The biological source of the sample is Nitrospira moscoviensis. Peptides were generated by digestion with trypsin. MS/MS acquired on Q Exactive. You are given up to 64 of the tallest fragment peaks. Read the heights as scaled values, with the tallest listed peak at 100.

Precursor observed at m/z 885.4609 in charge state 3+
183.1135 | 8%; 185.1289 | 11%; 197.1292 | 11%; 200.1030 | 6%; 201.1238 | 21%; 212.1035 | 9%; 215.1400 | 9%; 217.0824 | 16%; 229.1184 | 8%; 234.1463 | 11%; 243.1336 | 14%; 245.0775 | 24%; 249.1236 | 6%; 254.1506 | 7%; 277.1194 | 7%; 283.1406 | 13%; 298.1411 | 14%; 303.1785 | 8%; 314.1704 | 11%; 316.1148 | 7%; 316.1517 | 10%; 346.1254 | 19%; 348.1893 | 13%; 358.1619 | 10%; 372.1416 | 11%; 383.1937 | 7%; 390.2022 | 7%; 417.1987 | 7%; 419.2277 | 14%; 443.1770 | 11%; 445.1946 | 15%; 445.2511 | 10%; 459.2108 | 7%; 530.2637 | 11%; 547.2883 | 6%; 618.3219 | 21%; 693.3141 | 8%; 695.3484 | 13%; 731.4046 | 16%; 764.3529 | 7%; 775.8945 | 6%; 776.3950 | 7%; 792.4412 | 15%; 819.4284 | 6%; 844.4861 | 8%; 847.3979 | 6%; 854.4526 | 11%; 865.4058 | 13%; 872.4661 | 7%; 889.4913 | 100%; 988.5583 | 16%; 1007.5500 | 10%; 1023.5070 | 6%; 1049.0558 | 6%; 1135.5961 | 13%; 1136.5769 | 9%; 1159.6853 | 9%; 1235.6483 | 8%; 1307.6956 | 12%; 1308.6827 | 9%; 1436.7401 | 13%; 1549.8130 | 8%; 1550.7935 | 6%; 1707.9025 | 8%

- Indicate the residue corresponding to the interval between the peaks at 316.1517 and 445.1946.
  The gap equals 129.0429 and corresponds to glutamate (E), which has a residue mass of 129.0426.

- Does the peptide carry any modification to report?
  No reportable modification.

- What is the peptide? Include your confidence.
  {"VTDEIEFLSAIEGDKYIIAQANSK": "99%"}

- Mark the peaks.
  234.1463 (y2) | 348.1893 (y3) | 419.2277 (y4) | 547.2883 (y5) | 618.3219 (y6) | 731.4046 (y7) | 844.4861 (y8) | 1007.5500 (y9) | 1307.6956 (y12) | 1436.7401 (y13) | 1549.8130 (y14) | 1707.9025 (y16) | 854.4526 (y16^2) | 1049.0558 (y19^2) | 201.1238 (b2) | 316.1517 (b3) | 445.1946 (b4) | 530.2637 (y5-17) | 183.1135 (b2-18) | 298.1411 (b3-18) | 417.1987 (a4) | 314.1704 (int(AIE)) | 346.1254 (int(TDE)) | 358.1619 (int(DEI)) | 390.2022 (int(IEF)) | 459.2108 (int(TDEI))

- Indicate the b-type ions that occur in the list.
  b2, b3 and b4.

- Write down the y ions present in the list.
  y2, y3, y4, y5, y6, y7, y8, y9, y12, y13, y14, y16 and y19.